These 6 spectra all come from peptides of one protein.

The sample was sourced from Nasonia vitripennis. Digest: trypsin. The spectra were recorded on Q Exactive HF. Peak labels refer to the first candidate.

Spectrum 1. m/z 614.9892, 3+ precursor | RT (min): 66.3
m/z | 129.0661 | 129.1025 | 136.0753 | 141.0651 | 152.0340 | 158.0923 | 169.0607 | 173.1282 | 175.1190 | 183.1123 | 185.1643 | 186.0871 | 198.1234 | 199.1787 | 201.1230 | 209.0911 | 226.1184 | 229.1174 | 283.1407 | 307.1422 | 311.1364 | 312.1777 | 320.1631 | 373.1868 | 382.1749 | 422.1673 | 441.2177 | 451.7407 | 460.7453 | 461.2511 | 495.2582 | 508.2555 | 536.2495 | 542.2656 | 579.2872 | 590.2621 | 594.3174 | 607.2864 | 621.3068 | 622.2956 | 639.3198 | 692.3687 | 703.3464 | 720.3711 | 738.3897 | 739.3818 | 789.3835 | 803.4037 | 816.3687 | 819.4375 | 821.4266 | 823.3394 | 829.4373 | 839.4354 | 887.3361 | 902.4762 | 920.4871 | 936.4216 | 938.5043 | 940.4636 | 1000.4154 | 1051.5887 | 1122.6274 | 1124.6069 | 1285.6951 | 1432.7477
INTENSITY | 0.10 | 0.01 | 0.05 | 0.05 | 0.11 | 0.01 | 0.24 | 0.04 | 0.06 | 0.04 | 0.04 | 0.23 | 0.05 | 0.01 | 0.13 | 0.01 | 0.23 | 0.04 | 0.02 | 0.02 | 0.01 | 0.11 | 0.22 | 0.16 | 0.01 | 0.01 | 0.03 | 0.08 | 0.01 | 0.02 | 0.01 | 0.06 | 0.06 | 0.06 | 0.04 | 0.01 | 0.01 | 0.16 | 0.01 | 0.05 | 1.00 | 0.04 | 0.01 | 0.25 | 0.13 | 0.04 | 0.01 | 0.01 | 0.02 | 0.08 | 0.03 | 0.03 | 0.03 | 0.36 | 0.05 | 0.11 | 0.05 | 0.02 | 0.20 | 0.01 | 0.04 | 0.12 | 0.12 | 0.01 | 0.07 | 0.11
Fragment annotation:
136.0753,immonium Y
158.0923,a2
169.0607,b2-NH3
173.1282,VT-CO internal
175.1190,y1
183.1123,VT-H2O internal
186.0871,b2
198.1234,QP-CO internal
201.1230,VT internal
226.1184,QP internal
283.1407,b3
311.1364,FY internal
312.1777,y2
320.1631,y5 2+
373.1868,PQF internal
382.1749,FYA internal
441.2177,y3
460.7453,y8-H2O 2+
495.2582,FYAL internal
536.2495,PQFY internal
542.2656,y4
607.2864,PQFYA internal
621.3068,y5-H2O
622.2956,y5-NH3
639.3198,y5
720.3711,y6-H2O
738.3897,y6
821.4266,y7-H2O
829.4373,y14 2+
839.4354,y7
920.4871,y8-H2O
938.5043,y8
1051.5887,y9
1122.6274,y10
1285.6951,y11
1432.7477,y12
Candidate: GQPQFYALVTVPTEHR, confident

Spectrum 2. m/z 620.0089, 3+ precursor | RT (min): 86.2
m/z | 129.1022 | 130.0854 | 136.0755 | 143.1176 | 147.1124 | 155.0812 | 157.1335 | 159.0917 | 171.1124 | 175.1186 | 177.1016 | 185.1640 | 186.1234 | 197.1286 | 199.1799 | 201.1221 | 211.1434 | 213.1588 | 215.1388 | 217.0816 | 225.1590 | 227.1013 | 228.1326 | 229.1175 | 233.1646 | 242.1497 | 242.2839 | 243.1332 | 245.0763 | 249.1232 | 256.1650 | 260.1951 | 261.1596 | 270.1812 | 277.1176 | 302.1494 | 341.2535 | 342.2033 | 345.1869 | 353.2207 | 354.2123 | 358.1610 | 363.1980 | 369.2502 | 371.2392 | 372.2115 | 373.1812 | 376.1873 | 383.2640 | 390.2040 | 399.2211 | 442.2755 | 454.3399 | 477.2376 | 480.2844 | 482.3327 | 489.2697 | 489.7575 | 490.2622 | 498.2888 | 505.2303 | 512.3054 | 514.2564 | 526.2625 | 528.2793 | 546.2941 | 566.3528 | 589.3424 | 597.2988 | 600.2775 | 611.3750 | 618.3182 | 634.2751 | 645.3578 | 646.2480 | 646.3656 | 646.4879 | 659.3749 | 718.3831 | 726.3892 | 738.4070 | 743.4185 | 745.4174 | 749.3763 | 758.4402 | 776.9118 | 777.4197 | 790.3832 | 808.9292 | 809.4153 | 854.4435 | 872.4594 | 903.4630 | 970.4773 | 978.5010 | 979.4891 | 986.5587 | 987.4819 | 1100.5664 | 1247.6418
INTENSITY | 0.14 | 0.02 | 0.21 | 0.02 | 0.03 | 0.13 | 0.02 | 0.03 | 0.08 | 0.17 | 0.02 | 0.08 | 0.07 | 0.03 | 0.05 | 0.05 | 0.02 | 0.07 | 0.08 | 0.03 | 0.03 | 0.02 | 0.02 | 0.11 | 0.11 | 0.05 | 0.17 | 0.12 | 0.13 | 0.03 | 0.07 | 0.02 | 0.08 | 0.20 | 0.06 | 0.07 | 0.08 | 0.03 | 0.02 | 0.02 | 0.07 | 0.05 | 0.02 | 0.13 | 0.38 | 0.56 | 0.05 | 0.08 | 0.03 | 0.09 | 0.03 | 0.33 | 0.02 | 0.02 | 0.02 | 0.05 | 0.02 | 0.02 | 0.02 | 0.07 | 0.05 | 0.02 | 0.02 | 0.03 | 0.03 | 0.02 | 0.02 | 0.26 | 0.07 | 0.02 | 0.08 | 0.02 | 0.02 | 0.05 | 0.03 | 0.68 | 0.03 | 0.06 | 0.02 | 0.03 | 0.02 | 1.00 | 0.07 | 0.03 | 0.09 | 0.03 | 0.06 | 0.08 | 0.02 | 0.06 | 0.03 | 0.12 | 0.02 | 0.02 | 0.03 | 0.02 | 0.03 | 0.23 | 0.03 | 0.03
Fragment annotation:
143.1176,a2
155.0812,PG internal
171.1124,b2
175.1186,y1
185.1640,VL-CO internal
186.1234,y3 2+
197.1286,PV internal
201.1221,ID-CO internal
213.1588,VL internal
215.1388,LE-CO internal
217.0816,DE-CO internal
227.1013,EP internal
229.1175,ID internal
233.1646,FI-CO internal
243.1332,LE internal
245.0763,DE internal
249.1232,EF-CO internal
256.1650,GVV internal
261.1596,FI internal
270.1812,b3
277.1176,EF internal
302.1494,PGF internal
341.2535,a4
342.2033,VLE internal
354.2123,y3-NH3
358.1610,IDE internal
369.2502,b4
371.2392,y3
372.2115,y7 2+
376.1873,FID internal
390.2040,LEF internal
442.2755,y4
454.3399,a5
482.3327,b5
489.2697,VLEF internal
505.2303,EFID internal
589.3424,y5
611.3750,b6
646.3656,y6
726.3892,y7-NH3
743.4185,y7
758.4402,b7
854.4435,y8-H2O
872.4594,y8
986.5587,b9
987.4819,y9
1100.5664,y10
1247.6418,y11
Candidate: LGVVLEFIDEPGFAPVR, confident

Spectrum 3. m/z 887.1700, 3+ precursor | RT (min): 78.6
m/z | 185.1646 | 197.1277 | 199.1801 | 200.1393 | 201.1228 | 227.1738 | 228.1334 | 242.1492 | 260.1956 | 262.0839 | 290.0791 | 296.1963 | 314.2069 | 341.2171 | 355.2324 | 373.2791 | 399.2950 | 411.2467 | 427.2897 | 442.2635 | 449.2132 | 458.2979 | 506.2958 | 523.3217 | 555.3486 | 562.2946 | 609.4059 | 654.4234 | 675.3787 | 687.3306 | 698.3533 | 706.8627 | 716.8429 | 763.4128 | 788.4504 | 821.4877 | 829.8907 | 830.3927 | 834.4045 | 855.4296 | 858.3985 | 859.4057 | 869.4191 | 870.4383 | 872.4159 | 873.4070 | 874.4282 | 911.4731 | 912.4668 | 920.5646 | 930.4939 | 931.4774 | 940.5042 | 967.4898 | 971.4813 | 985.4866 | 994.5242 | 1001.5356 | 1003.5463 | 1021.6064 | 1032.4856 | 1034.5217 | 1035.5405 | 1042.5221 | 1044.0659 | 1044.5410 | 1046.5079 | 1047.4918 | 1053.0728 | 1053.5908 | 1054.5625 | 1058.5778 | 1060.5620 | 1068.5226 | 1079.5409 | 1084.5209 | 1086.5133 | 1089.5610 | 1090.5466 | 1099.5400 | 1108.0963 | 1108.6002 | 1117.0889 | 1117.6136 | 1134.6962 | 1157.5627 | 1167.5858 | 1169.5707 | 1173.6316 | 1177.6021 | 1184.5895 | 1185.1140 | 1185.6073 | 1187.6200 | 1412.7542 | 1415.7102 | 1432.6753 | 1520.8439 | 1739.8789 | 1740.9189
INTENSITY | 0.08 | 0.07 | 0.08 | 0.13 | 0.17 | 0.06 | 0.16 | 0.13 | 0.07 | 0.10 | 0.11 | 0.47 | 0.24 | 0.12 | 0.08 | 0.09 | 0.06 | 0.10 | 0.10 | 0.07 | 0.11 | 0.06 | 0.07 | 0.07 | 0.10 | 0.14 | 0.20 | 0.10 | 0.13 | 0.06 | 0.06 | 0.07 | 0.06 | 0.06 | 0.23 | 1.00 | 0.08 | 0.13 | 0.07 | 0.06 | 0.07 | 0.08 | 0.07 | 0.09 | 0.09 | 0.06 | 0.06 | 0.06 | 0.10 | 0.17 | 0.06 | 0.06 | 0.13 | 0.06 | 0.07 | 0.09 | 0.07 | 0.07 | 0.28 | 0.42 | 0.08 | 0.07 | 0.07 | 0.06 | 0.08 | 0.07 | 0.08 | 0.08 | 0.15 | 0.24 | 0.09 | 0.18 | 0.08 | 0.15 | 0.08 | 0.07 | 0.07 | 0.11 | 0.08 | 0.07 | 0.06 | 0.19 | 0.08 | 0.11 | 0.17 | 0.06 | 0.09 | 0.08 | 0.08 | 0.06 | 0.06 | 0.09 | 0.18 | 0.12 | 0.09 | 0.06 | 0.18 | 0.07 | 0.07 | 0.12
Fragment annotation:
197.1277,VP internal
199.1801,LL-CO internal
200.1393,QV-CO internal
201.1228,b2
227.1738,LL internal
228.1334,QV internal
242.1492,LQ internal
260.1956,y2
296.1963,b3-H2O
314.2069,b3
341.2171,LQV internal
355.2324,LLQ internal
373.2791,y3
399.2950,a4
411.2467,y7 2+
427.2897,b4
442.2635,SLLQ internal
449.2132,VPDH internal
555.3486,b5
562.2946,PDHVI internal
609.4059,y5
654.4234,b6
675.3787,PDHVII internal
698.3533,b14-NH3 2+
706.8627,b14 2+
763.4128,b15 2+
821.4877,y7
920.5646,y8
994.5242,b10-NH3
1003.5463,y19 2+
1021.6064,y9
1044.0659,y20-H2O 2+
1053.0728,y20 2+
1108.0963,y21-H2O 2+
1108.6002,y21-NH3 2+
1134.6962,y10
1412.7542,b14
1520.8439,y14
Candidate: LSLLQVGQDGKGSELLTVPDHVIIK, confident

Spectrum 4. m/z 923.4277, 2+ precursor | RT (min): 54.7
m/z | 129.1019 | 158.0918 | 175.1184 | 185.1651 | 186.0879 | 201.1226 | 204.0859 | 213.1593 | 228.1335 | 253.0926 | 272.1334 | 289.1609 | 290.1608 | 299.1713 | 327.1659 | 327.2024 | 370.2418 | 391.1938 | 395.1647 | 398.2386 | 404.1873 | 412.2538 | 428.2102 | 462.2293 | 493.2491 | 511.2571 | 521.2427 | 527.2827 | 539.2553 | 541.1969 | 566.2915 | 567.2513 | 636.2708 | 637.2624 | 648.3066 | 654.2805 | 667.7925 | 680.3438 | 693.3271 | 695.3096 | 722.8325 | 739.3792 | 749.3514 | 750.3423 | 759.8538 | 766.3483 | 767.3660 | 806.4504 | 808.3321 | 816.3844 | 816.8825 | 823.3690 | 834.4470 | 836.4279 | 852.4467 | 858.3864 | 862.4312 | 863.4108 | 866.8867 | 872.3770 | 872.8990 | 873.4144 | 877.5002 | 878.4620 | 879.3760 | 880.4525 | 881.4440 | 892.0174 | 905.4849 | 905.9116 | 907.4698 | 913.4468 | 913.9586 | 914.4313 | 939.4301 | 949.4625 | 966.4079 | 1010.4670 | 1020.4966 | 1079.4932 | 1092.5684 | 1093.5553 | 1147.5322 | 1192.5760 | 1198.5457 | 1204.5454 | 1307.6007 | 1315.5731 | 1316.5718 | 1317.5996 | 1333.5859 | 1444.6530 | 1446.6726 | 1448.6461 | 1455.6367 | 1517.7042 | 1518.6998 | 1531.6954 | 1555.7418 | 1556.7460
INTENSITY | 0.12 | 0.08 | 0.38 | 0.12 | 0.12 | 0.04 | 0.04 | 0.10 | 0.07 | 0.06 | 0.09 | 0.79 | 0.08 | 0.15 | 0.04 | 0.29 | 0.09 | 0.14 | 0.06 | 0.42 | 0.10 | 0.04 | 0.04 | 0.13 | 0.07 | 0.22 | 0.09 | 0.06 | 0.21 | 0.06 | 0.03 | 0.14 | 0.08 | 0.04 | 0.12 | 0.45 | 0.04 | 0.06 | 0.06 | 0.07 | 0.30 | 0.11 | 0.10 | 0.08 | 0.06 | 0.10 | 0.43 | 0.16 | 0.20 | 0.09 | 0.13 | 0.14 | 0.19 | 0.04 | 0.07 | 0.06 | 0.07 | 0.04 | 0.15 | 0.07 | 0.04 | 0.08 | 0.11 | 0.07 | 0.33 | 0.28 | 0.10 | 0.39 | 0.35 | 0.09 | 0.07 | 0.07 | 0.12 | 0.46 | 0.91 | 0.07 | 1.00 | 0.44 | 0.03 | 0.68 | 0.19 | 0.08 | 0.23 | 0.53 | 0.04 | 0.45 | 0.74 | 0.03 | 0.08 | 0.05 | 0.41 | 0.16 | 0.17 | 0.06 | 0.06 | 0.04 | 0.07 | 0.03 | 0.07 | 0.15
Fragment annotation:
158.0918,y1-NH3
175.1184,y1
201.1226,b2
253.0926,HD internal
391.1938,y3
462.2293,y4
511.2571,a5
521.2427,b5-H2O
539.2553,b5
636.2708,b6-H2O
648.3066,y5
654.2805,b6
722.8325,y12 2+
749.3514,b7-H2O
750.3423,b7-NH3
766.3483,y13 2+
767.3660,b7
808.3321,y6
823.3690,y14 2+
862.4312,b8-H2O
866.8867,y15 2+
879.3760,y7
880.4525,b8
914.4313,precursor-H2O 2+
949.4625,b9-H2O
966.4079,y8
1079.4932,y9
1192.5760,y10
1198.5457,b11
1307.6007,y11
1444.6530,y12
1531.6954,y13
Candidate: LSNSHDLLSAC[Carbamidomethyl]WASER, confident
Further peaks fit a co-eluting peptide: VLNAIEGHAPFQYDNR, charge 2, m/z 922.46; its peaks: b2 213.1593, y2 289.1609, b3 327.2024, b4 398.2386, y3 404.1873, y4 567.2513, y5 695.3096, b8 834.4470, b9 905.4849, y7 939.4301, y8 1010.4670, y9 1147.5322, y10 1204.5454, y11 1333.5859, y12 1446.6726, y13 1517.7042, b14 1555.7418

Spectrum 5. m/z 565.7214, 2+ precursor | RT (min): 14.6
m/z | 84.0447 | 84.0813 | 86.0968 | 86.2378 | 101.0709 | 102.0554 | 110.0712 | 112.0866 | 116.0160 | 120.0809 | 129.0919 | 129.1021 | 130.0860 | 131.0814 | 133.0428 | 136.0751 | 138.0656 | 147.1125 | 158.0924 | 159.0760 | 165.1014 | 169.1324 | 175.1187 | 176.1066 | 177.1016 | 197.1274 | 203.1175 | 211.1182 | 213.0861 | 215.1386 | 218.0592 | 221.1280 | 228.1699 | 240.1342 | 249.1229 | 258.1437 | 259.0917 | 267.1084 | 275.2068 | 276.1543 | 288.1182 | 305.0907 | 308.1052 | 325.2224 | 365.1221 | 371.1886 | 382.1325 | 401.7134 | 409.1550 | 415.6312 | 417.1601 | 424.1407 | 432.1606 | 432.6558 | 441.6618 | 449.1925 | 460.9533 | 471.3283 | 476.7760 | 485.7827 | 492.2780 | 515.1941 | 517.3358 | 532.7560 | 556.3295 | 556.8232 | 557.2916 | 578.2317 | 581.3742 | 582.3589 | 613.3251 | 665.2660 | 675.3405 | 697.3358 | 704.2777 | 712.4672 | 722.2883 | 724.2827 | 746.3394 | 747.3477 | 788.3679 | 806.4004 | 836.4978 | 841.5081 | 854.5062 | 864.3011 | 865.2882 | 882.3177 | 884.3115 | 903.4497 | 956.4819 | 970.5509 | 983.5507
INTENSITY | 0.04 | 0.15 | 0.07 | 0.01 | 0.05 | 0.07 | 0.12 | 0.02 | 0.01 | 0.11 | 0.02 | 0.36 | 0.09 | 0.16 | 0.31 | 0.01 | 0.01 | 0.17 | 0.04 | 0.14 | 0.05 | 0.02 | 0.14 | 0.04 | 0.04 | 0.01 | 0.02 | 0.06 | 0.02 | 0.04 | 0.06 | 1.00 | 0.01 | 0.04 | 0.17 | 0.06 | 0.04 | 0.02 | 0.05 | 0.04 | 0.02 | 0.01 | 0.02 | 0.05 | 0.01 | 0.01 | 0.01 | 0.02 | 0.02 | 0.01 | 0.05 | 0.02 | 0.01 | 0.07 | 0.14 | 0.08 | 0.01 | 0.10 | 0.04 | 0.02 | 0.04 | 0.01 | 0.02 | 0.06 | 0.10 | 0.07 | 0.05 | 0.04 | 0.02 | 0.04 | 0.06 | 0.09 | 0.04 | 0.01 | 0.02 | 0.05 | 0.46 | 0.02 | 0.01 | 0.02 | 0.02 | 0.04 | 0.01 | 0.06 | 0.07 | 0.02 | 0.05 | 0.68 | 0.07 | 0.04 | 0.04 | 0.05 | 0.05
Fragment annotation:
84.0447,immonium E-H2O
102.0554,immonium E
112.0866,immonium R-NH3
120.0809,immonium F
133.0428,immonium C(cam)
158.0924,y1-NH3
175.1187,y1
218.0592,C[Carbamidomethyl]G internal
221.1280,a2
249.1229,b2
305.0907,C[Carbamidomethyl]GS internal
308.1052,FC[Carbamidomethyl] internal
409.1550,b3
432.1606,y3-NH3
432.6558,y7-H2O 2+
441.6618,y7 2+
449.1925,y3
515.1941,y8 2+
578.2317,y4
665.2660,y5
704.2777,y6-H2O
722.2883,y6
864.3011,y7-H2O
865.2882,y7-NH3
882.3177,y7
Candidate: TFC[Carbamidomethyl]GSENC[Carbamidomethyl]R, confident
Further peaks fit a co-eluting peptide: EIVRDIKEK, charge 2, m/z 565.33; its peaks: y1 147.1125, y2 276.1543, y4 517.3358, b5 613.3251, b7 854.5062, b8 983.5507

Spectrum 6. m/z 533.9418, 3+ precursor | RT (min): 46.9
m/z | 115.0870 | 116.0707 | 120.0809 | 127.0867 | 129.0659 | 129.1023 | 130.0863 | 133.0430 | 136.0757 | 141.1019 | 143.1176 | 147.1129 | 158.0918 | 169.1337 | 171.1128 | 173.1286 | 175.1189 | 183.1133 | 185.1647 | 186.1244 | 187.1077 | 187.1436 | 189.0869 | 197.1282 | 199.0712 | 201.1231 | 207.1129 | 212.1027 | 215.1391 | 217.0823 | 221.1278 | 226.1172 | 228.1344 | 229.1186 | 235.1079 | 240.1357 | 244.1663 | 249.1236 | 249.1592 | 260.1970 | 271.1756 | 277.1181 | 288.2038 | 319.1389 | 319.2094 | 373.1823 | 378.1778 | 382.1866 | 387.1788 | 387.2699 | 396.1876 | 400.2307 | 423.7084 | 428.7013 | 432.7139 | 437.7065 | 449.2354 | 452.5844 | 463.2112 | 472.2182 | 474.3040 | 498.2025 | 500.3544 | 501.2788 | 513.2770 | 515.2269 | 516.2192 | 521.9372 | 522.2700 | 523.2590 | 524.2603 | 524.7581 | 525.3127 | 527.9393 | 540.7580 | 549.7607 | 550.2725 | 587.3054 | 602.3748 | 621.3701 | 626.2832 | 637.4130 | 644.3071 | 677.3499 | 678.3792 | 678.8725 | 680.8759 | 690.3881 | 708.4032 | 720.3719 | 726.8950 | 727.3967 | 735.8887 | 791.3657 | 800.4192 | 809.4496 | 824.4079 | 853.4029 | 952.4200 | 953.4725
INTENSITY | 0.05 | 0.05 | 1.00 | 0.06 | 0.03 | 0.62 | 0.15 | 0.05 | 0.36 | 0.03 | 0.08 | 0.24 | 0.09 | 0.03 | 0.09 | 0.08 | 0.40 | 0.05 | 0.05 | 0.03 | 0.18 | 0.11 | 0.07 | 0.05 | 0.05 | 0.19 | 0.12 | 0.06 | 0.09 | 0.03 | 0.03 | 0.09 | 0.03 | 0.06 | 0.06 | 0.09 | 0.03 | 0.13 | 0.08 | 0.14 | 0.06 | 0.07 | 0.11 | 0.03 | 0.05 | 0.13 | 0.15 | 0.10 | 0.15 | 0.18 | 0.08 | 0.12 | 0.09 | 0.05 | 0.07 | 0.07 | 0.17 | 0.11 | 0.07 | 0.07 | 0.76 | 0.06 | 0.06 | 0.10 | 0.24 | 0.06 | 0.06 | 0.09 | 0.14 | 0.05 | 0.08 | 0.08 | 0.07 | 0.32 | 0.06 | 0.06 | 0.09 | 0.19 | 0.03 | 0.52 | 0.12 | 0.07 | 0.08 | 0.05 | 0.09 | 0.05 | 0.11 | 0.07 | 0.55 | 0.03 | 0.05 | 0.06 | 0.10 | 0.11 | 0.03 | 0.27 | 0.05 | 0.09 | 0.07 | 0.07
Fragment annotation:
120.0809,immonium F
158.0918,y1-NH3
175.1189,y1
187.1077,SV internal
189.0869,TS internal
207.1129,SF-CO internal
217.0823,a2
221.1278,FT-CO internal
235.1079,SF internal
249.1236,FT internal
271.1756,y2-NH3
288.2038,y2
387.1788,b6-H2O 2+
387.2699,y3
396.1876,b6 2+
400.2307,DRK internal
437.7065,b7-H2O 2+
452.5844,y11 3+
474.3040,y4
498.2025,b4-H2O
527.9393,precursor-H2O 3+
621.3701,y5
626.2832,b5-H2O
644.3071,b5
678.3792,y11 2+
690.3881,y6-H2O
708.4032,y6
735.8887,y12 2+
791.3657,b6
809.4496,y7
Candidate: EDDRKFTSFSVIR, confident

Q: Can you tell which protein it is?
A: Uncharacterized protein (100115831, A0A7M7H1W5).

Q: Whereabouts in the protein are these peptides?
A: TFCGSENCR (183-191), GQPQFYALVTVPTEHR (230-245), LSLLQVGQDGKGSELLTVPDHVIIK (246-270), LSNSHDLLSACWASER (271-286), LGVVLEFIDEPGFAPVR (302-318), EDDRKFTSFSVIR (342-354).

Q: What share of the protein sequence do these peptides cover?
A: The protein has 436 residues and they cover 96 of them (22%).